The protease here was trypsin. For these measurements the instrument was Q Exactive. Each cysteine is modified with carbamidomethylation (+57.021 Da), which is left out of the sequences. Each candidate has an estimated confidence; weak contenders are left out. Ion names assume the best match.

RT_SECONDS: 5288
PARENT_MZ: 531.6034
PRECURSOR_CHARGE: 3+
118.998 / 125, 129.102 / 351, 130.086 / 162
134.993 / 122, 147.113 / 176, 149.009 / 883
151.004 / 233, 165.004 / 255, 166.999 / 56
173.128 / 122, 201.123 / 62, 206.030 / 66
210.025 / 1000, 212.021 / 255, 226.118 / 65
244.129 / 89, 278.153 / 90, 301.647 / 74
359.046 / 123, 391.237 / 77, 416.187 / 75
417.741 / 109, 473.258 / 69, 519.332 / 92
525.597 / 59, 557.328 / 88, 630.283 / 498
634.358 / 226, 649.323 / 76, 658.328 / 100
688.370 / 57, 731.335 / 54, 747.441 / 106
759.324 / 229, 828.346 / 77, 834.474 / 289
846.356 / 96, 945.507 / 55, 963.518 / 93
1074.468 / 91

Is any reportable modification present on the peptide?
No, none to report.

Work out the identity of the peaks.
[(147.113, "y1"), (278.153, "y2"), (391.237, "y3"), (519.332, "y4"), (634.358, "y5"), (747.441, "y6"), (834.474, "y7"), (417.741, "y7^2"), (963.518, "y8"), (416.187, "b4"), (630.283, "b6"), (759.324, "b7"), (846.356, "b8"), (1074.468, "b10"), (658.328, "b12^2"), (129.102, "y1-18"), (130.086, "y1-17"), (945.507, "y8-18"), (473.258, "y8-18^2"), (828.346, "b8-18"), (649.323, "b12-18^2"), (731.335, "a7"), (525.597, "p-18^3"), (173.128, "int. SL-28"), (201.123, "int. SL"), (244.129, "int. DK")]

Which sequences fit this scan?
DRGSDVESLDKLMK
ID confidence: very strong, 99%

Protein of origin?
ATP-dependent zinc metalloprotease YME1L1 (YME1L1, Q96TA2, Homo sapiens), residues 243 to 256.

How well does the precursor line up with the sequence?
The error is +0.5 ppm, given a calculated m/z of 531.6031.